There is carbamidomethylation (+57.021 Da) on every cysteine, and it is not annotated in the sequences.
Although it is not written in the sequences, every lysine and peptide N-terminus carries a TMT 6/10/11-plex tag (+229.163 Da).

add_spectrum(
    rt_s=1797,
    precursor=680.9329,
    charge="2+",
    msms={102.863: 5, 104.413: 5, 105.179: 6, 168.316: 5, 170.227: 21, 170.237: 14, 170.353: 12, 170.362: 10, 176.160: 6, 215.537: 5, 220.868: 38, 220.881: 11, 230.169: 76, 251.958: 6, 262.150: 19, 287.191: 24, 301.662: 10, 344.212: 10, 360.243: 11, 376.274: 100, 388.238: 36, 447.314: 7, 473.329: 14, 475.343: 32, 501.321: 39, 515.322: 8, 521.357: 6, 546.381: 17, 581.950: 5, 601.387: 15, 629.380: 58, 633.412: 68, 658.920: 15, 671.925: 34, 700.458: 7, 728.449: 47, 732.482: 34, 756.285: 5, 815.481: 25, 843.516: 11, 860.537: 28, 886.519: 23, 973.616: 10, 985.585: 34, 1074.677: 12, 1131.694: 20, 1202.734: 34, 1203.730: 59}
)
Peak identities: intact tag (230.169), b1 (287.191), a2 (360.243), y1 (376.274), b2 (388.238), a3 (473.329), y2 (475.343), b3 (501.321), y3 (546.381), a4 (601.387), b4 (629.380), y4 (633.412), precursor-18^2 (671.925), a5 (700.458), b5 (728.449), y5 (732.482), b6 (815.481), y6-17 (843.516), y6 (860.537), b7 (886.519), y7 (973.616), b8 (985.585), y8 (1074.677)
Best match: GTLQVSAVK [very high]
Mods: only the fixed ones | Protein: Chaperonin GroEL (groL, A0A6P1ZMB9) | Measured neutral mass: 1359.851 Da | Order not fixed by the main ion series: none

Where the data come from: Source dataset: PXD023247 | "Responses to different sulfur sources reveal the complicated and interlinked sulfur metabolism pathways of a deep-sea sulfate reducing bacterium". The specimen is from Oceanidesulfovibrio marinus. Recorded for this sample: run type: fraction series; strain: CS1; material: cells. Enzyme used for proteolysis: trypsin. The instrument was Q Exactive Plus, and the fragmentation method was HCD.